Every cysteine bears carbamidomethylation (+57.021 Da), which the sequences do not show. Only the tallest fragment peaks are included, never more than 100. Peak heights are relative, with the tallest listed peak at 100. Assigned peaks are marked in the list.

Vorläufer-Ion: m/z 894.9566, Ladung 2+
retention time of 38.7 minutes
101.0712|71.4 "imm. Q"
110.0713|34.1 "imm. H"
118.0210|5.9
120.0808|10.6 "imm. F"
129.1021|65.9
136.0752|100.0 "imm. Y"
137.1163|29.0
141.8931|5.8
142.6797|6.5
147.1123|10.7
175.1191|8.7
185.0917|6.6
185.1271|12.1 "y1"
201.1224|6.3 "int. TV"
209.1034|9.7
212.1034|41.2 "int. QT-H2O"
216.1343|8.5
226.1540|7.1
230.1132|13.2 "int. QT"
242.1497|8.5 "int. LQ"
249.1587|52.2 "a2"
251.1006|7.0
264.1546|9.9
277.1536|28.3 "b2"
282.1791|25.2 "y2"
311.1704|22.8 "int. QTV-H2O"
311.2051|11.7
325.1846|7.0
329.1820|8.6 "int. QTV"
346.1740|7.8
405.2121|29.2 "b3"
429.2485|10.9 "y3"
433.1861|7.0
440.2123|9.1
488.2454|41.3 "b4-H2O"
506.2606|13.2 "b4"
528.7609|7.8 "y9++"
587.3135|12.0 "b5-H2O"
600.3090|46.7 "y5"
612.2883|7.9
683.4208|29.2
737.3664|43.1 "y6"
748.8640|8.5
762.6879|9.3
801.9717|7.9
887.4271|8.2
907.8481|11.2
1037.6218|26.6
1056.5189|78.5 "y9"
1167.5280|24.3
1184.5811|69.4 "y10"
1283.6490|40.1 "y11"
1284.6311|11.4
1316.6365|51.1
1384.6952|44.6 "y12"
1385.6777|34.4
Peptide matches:
1. YLQTVQYGVHGNFPR(+10) [confident, 99%]
Precursor error: +0.2 ppm
Share of listed intensity explained: 66%
Measured neutral mass: 1787.899 Da
Order not fixed by the main ion series: Y1-L2, Y7-V9, G11-N12

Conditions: Organism: Homo sapiens. Conditions of this sample: strain: HEK293T; material: nuclear extract pull-down; extract: mononucleosome pull-down, in-gel digest; bait: H2AK119ub1 mononucleosome and unmodified H2A mononucleosome mixed. The peptides come from proteins digested with trypsin. Spectra were recorded on Q Exactive using HCD fragmentation.